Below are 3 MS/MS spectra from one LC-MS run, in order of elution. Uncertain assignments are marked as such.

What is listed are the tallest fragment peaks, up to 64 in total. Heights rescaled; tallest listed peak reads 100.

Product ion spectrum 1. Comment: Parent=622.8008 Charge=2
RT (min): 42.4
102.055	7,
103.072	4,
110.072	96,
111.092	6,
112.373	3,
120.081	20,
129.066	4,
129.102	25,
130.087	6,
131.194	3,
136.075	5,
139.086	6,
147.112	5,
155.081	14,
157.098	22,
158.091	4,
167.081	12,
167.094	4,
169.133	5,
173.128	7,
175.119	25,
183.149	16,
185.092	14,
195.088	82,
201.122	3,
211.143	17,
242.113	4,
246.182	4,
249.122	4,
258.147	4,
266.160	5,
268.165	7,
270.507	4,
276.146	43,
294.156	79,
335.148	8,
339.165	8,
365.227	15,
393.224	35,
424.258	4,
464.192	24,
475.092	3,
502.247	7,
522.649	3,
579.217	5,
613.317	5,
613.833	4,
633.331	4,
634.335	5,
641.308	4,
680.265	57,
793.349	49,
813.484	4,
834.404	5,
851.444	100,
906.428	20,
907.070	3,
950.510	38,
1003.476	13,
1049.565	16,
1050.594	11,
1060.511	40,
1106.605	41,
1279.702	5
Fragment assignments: 102.055 is immonium E, 157.098 is a2+, 158.091 is y1-NH3+, 167.081 is b2-H2O+, 175.119 is y1+, 185.092 is b2+, 242.113 is b3+, 268.165 is GPL internal, 335.148 is y2+, 339.165 is b4+, 464.192 is y3+, 502.247 is y8++, 579.217 is y4+, 680.265 is y5+, 793.349 is y6+, 906.428 is y7+, 1003.476 is y8+, 1060.511 is y9+
Proposed peptide: [Acetyl]-AAGPLLTDEC[Carbamidomethyl]R
Estimated confidence: more likely than not, 75%
Observed mass: 1243.587 Da

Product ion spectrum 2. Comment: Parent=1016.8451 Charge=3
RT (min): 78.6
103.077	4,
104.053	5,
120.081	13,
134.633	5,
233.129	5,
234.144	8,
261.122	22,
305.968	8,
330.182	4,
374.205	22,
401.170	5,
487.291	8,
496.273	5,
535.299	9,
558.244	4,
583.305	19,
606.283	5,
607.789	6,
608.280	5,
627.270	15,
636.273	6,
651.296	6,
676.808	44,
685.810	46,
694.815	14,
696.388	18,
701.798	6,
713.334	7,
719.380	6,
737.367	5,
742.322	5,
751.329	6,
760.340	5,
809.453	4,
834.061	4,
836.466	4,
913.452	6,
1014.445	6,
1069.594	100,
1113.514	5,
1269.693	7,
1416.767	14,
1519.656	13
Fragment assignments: 104.053 is immonium M, 120.081 is immonium F, 233.129 is PY-CO internal, 234.144 is y2+, 261.122 is PY internal, 374.205 is IPY internal, 401.170 is b4+, 487.291 is IPYI internal, 496.273 is y4+, 535.299 is y9++, 583.305 is y5+, 607.789 is b11++, 651.296 is b12++, 685.810 is b13-H2O++, 694.815 is b13++, 696.388 is y6+, 751.329 is b14-H2O++, 760.340 is b14++, 1069.594 is y9+, 1113.514 is b10+, 1269.693 is y11+, 1416.767 is y12+, 1519.656 is b14+
Proposed peptide: VN[Deamidated]GELRQEGETSSMIFSIPYIISYVSK
Estimated confidence: highly likely, 95%
Mods: deamidation on N2 | Monoisotopic mass: 3047.5162 Da | Mass error: -0.9 ppm | Observed mass: 3047.513 Da | Order taken from the database: V1-E4, L5-E10, S17-I18, P19-I21, Y24-V25, S26-K27

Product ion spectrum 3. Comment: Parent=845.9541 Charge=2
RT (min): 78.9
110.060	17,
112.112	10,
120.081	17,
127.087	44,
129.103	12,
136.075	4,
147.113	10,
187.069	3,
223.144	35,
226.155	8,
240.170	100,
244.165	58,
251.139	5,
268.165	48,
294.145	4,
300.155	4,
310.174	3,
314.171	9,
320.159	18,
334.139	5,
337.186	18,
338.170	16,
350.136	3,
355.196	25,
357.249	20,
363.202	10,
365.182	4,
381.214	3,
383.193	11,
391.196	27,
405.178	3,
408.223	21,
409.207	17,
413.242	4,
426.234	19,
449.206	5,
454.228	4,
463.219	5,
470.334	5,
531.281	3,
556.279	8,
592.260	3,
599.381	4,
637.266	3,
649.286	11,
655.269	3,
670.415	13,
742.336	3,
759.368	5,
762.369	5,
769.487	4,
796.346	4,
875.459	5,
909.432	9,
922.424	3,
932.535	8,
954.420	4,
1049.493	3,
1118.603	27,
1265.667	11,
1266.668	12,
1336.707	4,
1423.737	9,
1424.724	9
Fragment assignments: 120.081 is immonium F, 127.087 is a1+, 129.103 is y1-H2O+, 136.075 is immonium Y, 147.113 is y1+, 187.069 is GE internal, 226.155 is y2-H2O+, 240.170 is a2+, 244.165 is y2+, 251.139 is b2-NH3+, 268.165 is b2+, 300.155 is VAE internal, 314.171 is AEI internal, 334.139 is FGE internal, 337.186 is b3-H2O+, 338.170 is b3-NH3+, 350.136 is GEY internal, 355.196 is b3+, 357.249 is y3+, 405.178 is AFGE internal, 408.223 is b4-H2O+, 409.207 is b4-NH3+, 426.234 is b4+, 449.206 is GEYV internal, 463.219 is EYVA internal, 470.334 is y4+, 556.279 is b5-NH3+, 599.381 is y5+, 670.415 is y6+, 742.336 is b7-NH3+, 759.368 is b7+, 769.487 is y7+, 922.424 is b8+, 932.535 is y8+, 1118.603 is y10+, 1265.667 is y11+, 1266.668 is y11+ isotope, 1336.707 is y12+, 1423.737 is y13+
Proposed peptide: [Delta:H(2)C(2)]-QLSAFGEYVAEILPK
Estimated confidence: highly likely, 85%
Mods: an acetaldehyde adduct on the N-terminus | Monoisotopic mass: 1689.8978 Da | Mass error: -2.4 ppm | Observed mass: 1689.894 Da | Order taken from the database: Q1-L2, G6-E7

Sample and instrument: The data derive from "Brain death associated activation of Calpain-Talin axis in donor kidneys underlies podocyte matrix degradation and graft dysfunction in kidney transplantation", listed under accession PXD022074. Sample organism: Homo sapiens. The sample: run type: fraction series; material: kidney cortex biopsy, pooled; fraction: gel slice 19. The enzyme used for digestion was trypsin. Source instrument: Q Exactive HF.